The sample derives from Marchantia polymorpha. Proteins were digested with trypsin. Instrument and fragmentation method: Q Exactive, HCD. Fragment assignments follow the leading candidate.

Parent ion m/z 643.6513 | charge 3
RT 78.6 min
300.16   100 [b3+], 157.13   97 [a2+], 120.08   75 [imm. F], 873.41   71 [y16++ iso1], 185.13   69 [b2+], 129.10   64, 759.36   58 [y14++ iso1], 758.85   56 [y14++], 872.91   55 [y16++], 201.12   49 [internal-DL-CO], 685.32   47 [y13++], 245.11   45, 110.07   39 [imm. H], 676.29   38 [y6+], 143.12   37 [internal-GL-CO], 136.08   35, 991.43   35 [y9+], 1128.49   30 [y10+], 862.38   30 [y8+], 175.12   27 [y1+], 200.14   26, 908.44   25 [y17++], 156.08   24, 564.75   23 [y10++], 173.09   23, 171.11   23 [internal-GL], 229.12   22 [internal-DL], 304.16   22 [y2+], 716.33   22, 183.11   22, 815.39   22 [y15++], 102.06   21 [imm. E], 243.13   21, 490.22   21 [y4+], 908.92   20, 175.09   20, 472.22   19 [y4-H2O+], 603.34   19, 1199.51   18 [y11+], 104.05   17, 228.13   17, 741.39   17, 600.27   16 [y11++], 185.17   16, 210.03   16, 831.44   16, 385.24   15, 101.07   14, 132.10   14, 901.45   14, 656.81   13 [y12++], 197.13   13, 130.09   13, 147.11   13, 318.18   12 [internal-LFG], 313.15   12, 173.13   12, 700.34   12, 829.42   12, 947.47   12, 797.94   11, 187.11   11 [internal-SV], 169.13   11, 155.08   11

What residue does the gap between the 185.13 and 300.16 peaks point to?
The difference is 115.03, which corresponds to aspartate (D), residue mass 115.03.

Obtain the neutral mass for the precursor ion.
Result 1927.932 Da; calc: (m/z − 1.00728) × 3.

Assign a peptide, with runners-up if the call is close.
LADLFGLAHESVGEGEER
Certainty: 99%
Runners-up: none

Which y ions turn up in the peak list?
y1, y2, y4, y6, y8, y9, y10, y11, y12, y13, y14, y15, y16 and y17.